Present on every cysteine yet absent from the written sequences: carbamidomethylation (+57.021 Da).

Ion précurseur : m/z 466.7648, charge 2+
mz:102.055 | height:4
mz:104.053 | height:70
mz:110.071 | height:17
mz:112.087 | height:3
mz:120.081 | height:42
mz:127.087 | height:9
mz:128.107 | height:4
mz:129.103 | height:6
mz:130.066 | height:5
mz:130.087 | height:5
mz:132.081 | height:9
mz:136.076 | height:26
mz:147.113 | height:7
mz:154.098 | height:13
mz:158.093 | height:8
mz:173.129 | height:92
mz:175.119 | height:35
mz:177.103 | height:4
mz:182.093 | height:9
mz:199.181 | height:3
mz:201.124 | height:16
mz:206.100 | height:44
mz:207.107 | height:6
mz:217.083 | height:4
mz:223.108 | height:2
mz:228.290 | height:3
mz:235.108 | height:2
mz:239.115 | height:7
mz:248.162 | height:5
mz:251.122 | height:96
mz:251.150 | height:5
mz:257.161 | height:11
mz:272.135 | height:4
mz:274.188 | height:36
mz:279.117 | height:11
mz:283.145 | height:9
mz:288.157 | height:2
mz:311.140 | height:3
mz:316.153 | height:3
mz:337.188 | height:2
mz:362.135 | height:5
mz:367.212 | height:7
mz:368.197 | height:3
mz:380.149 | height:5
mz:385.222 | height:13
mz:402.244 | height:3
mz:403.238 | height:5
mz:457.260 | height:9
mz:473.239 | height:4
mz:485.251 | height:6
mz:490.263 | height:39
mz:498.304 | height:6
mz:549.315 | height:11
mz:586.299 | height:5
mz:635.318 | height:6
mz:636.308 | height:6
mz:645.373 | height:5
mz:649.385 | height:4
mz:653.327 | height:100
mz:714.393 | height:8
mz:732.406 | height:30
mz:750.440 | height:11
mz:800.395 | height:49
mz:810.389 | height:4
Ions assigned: 147.113 -> y1, 248.162 -> y2, 385.222 -> y3, 498.304 -> y4, 645.373 -> y5, 732.406 -> y6, 201.124 -> b2, 288.157 -> b3, 129.103 -> y1-H2O, 130.087 -> y1-NH3, 367.212 -> y3-H2O, 368.197 -> y3-NH3, 714.393 -> y6-H2O, 173.129 -> a2, 485.251 -> internal-SFLH, 110.071 -> H immonium, 120.081 -> F immonium
Peptide call: SLSFLHTK (very strong)
Calculated monoisotopic mass: 931.5127 Da | Error: +2.5 ppm | Cleavages seen: 6 of 7 | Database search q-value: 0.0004 | Neutral mass: 931.515 Da

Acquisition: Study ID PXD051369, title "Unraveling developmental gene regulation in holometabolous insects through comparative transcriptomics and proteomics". The sample originates from Bombyx mori. Recorded for this sample: material: whole animal; time: pupa, day 3 post-pupation; stage: pupa. Digested with trypsin. MS/MS on Orbitrap Exploris 480, fragmentation by HCD.